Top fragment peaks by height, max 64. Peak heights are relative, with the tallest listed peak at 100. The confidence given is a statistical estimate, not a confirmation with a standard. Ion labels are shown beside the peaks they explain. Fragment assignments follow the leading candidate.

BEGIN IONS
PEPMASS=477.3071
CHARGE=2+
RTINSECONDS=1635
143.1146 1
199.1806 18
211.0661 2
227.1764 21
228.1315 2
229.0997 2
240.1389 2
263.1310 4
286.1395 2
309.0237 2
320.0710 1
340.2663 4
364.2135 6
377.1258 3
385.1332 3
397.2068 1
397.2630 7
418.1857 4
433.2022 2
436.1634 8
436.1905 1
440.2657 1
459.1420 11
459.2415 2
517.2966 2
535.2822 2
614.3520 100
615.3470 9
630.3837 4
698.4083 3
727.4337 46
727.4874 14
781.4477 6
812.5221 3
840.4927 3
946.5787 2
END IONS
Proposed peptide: not identified

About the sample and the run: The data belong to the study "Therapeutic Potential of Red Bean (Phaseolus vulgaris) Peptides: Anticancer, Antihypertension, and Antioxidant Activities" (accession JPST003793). Origin (species): Homo sapiens. Sample details: strain: SiHa (cervical carcinoma); material: cells; treatment: untreated; time: 24 h; medium: DMEM with 10% fetal bovine serum; method: nanoLC-Q-TOF shotgun proteomics. Protease: trypsin.